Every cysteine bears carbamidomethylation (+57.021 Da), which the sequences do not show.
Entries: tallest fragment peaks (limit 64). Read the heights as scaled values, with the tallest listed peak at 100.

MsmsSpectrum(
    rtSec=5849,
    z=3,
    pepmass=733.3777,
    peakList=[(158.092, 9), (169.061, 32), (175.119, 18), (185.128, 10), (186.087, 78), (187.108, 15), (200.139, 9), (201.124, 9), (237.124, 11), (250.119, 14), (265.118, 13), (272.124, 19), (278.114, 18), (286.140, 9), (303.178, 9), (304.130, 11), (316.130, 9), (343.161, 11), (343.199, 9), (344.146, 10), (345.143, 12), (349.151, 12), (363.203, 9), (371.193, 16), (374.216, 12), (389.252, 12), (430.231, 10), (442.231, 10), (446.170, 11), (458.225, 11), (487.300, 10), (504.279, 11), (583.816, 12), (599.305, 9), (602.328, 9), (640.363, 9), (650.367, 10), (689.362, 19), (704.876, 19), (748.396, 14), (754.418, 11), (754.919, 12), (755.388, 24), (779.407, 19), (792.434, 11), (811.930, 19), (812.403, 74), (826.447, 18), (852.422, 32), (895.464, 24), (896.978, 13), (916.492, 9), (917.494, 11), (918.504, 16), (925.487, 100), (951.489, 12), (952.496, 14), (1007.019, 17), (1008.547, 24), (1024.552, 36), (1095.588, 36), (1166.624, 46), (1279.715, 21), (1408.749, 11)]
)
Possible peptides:
- ANYGGLDVEIAAVIGNHDTLR - confident, 99%
Precursor error: -0.7 ppm | Share of listed intensity explained: 62% | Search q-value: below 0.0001 | Protein match: Formyltetrahydrofolate deformylase (purU, P37051) | Protein's organism: Escherichia coli | Precursor neutral mass: 2197.111 Da | Residues whose order the peaks leave open: A1-N2, G5-L6, N16-H17, T19-L20
Labelled peaks: 925.487: y8 | 186.087: b2 | 812.403: y7 | 1166.624: y11 | 1024.552: y9 | 1095.588: y10 | 169.061: b2-17 | 755.388: y6 | 1279.715: y12 | 811.930: y15(2+) | 704.876: y13(2+) | 175.119: y1 | 278.114: internal-NY | 1007.019: y19(2+) | 250.119: internal-NY-28 | 896.978: y17(2+) | 583.816: y11(2+) | 349.151: b3 | 389.252: y3 | 754.919: y14(2+) iso1 | 504.279: y4 | 754.418: y14(2+) | 446.170: b5-17 | 1408.749: y13 | 343.161: internal-GGLD | 344.146: internal-DVE | 185.128: internal-IA | 916.492: y18-18(2+) | 640.363: y12(2+) | 158.092: a2 | 286.140: internal-GLD

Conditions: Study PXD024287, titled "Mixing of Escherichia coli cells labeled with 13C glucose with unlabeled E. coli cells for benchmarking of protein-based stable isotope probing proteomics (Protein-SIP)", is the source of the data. Sample from Escherichia coli. Recorded for this sample: strain: K-12; material: cell pellet; medium: M9 minimal medium with glucose. Protease for the digest: trypsin. Instrument used: Q Exactive Plus. Fragmentation used: HCD.